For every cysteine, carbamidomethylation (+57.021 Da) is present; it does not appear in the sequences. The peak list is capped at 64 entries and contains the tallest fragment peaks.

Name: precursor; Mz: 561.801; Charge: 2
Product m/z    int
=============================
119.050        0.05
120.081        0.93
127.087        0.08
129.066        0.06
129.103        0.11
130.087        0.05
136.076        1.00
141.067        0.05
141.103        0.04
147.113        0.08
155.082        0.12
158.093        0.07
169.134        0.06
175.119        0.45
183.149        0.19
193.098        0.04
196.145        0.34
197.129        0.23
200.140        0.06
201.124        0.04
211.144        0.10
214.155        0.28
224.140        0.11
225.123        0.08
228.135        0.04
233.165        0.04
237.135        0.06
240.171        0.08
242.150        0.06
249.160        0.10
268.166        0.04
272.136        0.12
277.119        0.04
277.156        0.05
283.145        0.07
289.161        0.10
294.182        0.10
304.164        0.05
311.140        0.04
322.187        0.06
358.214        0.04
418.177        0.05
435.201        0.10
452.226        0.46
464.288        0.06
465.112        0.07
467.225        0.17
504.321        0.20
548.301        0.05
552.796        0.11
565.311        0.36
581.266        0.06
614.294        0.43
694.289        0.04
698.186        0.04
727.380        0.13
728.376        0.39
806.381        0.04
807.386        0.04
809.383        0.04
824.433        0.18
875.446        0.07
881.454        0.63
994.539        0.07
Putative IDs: {"QLGPIFYER": 0.99}
Elemental formula: C53H79N13O14; Calculated mass: 1121.5869 Da; Intensity explained: 57%; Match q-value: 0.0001; Source protein: Cholesterol side-chain cleavage enzyme, mitochondrial (CYP315A1, L0N747); Location: 72-80; Protein's organism: Bombyx mori; Precursor neutral mass: 1121.587 Da
Annotation: 175.119: y1 | 304.164: y2 | 467.225: y3 | 614.294: y4 | 727.380: y5 | 824.433: y6 | 881.454: y7 | 994.539: y8 | 242.150: b2 | 158.093: y1-NH3 | 224.140: b2-H2O | 225.123: b2-NH3 | 214.155: a2 | 552.796: parent-H2O²⁺ | 127.087: internal GP-CO | 155.082: internal GP | 183.149: internal PI-CO | 211.144: internal PI | 268.166: internal LGP | 283.145: internal FY-CO | 311.140: internal FY | 358.214: internal PIF | 120.081: imm(F) | 136.076: imm(Y)

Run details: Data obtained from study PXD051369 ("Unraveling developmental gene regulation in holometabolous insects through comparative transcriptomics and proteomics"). The sample derives from Bombyx mori. Recorded for this sample: material: whole animal; time: egg, freshly laid (white); stage: egg. Digestion enzyme: trypsin. Run on Orbitrap Exploris 480, fragmented with HCD.